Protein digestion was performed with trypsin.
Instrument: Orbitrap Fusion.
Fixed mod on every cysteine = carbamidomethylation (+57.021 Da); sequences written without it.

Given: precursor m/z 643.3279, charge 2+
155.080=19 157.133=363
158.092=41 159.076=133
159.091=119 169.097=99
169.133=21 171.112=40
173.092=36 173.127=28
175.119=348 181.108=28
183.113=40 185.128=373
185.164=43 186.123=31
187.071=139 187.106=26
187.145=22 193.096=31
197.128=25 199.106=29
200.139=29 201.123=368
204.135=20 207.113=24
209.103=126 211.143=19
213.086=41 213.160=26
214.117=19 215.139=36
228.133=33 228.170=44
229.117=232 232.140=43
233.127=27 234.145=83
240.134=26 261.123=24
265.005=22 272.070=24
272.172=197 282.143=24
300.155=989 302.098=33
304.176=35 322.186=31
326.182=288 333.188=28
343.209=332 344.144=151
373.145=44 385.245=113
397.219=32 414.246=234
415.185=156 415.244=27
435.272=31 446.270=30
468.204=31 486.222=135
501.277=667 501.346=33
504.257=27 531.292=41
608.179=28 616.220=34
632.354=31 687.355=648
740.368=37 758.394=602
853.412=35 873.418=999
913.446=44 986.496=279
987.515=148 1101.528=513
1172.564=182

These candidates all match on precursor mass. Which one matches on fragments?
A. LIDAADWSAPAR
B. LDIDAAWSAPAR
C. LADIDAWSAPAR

Option C. In terms of matched b and y ions, the counts are 7 for A, 8 for B and 12 for C.

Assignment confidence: 99%
Peak assignments: 157.133 [a2], 158.092 [y1-NH3], 159.076 [int. SA], 159.091 [imm(W)], 169.097 [int. AP], 175.119 [y1], 185.128 [b2], 187.071 [int. AD], 201.123 [int. DI-CO], 229.117 [int. DI], 240.134 [int. APA], 282.143 [b3-H2O], 300.155 [b3], 326.182 [y3-NH3], 343.209 [y3], 344.144 [int. DID], 397.219 [y4-NH3], 414.246 [y4], 415.185 [int. ADID], 501.277 [y5], 687.355 [y6], 758.394 [y7], 873.418 [y8], 986.496 [y9], 1101.528 [y10], 1172.564 [y11]